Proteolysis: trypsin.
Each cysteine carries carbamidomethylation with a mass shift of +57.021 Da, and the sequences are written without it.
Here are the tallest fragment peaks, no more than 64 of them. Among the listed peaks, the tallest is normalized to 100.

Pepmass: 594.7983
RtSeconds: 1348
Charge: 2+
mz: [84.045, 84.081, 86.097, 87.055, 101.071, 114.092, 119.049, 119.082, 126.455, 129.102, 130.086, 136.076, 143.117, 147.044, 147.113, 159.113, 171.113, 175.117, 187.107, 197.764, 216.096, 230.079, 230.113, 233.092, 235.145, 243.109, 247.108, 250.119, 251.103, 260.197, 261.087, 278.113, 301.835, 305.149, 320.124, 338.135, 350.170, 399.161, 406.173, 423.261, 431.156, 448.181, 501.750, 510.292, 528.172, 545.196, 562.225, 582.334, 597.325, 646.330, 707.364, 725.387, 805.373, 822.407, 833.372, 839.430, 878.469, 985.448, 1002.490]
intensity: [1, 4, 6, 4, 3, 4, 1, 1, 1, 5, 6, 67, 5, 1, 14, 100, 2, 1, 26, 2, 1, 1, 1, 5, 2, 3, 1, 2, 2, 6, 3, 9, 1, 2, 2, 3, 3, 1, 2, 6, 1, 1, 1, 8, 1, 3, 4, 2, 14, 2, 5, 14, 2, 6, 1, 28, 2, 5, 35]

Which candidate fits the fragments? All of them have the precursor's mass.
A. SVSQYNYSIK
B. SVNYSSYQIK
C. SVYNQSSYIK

C, i.e. SVYNQSSYIK. Match counts for b and y ions: 6 for A, 6 for B and 11 for C.

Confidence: almost certain
Annotated peaks:
147.113: y1
260.197: y2
423.261: y3
510.292: y4
597.325: y5
725.387: y6
839.430: y7
1002.490: y8
501.750: y8 2+
187.107: b2
350.170: b3
129.102: y1-H2O
130.086: y1-NH3
707.364: y6-H2O
822.407: y7-NH3
159.113: a2
216.096: int. QS
233.092: int. SY-H2O
243.109: int. NQ
250.119: int. YN-CO
251.103: int. SY
278.113: int. YN
320.124: int. SSY-H2O
338.135: int. SSY
406.173: int. YNQ
84.045: imm(Q-NH3)
84.081: imm(K-NH3)
86.097: imm(L/I)
87.055: imm(N)
101.071: imm(Q)
136.076: imm(Y)